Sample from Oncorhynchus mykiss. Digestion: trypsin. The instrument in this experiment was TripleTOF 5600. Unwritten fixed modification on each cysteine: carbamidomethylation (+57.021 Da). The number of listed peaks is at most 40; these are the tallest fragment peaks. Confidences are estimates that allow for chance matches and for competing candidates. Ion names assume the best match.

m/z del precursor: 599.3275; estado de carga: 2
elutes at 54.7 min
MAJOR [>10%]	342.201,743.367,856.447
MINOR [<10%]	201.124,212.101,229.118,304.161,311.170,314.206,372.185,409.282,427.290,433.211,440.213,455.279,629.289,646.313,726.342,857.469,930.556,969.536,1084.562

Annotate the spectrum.
304.16 y2, 646.31 y5, 743.37 y6, 372.19 y6 2+, 856.45 y7, 969.54 y8, 1084.56 y9, 229.12 b2, 342.20 b3, 629.29 y5-NH3, 726.34 y6-NH3, 201.12 a2, 314.21 a3, 212.10 internal PN, 311.17 internal PNV, 440.21 internal PNVE

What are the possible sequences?
IDIIPNVEER, very strong, 99%

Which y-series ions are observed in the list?
y2, y5, y6, y7, y8 and y9.

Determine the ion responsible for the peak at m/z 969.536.
m/z 969.536 is labelled y8, which refers to the last 8 residues (IIPNVEER), charge 1+.

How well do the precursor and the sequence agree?
Calc. m/z 599.3273, error +0.3 ppm.

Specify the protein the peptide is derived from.
Heat shock 90kDa protein 1 beta (hsp90bb, A0A8C7NFX6), residues 84 to 93; number of other genes with the same peptide: 1.